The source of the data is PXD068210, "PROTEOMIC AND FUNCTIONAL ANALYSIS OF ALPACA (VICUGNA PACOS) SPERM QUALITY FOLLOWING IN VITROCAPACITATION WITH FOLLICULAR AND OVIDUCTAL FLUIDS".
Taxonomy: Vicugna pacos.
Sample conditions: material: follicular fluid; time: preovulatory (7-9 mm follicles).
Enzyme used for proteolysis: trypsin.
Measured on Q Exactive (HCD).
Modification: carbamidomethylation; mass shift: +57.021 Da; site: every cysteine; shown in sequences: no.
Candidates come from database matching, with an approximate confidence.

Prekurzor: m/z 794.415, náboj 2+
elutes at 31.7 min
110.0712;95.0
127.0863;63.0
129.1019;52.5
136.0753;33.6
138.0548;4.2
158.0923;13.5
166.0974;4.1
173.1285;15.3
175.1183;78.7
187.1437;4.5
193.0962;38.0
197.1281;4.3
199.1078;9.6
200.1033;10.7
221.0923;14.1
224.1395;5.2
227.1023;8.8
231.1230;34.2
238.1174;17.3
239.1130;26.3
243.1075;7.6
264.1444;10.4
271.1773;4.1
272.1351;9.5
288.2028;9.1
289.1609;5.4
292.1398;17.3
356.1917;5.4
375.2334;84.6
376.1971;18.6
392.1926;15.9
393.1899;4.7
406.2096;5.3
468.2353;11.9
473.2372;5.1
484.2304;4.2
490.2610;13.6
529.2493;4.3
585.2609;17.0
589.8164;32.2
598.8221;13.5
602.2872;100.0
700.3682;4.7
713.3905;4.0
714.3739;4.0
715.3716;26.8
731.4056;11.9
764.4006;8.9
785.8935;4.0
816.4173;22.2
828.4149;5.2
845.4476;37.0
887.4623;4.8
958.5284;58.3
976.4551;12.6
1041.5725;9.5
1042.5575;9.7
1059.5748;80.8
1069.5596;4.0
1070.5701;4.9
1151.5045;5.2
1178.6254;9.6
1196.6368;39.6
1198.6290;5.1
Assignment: GYK(+43.01)HTLNQIDSIR
Posterior probability: 0.80
Competing matches: (+43.01)-GYKHTLNQIDSIR (0.05)
The fragments leave the site open.
Protein: Alpha-2-HS-glycoprotein (AHSG, A0A6I9I3Q7)
Location: 55-67
Neutral mass: 1586.815 Da
Fragment annotation (top candidate): {"immonium H": 110.07, "immonium Y": 136.08, "y1-NH3": 158.09, "y1": 175.12, "a2": 193.10, "b2": 221.09, "HT internal": 239.11, "NQ internal": 243.11, "y2-NH3": 271.18, "y2": 288.20, "LNQ internal": 356.19, "y3": 375.23, "b3": 392.19, "y4-NH3": 473.24, "y4": 490.26, "b4": 529.25, "y10-H2O++": 589.82, "y10++": 598.82, "y6-H2O": 713.39, "y6-NH3": 714.37, "y6": 731.41, "parent-NH3++": 785.89, "y7-NH3": 828.41, "y7": 845.45, "y8": 958.53, "y9-H2O": 1041.57, "y9-NH3": 1042.56, "y9": 1059.57, "y10-H2O": 1178.63, "y10": 1196.64}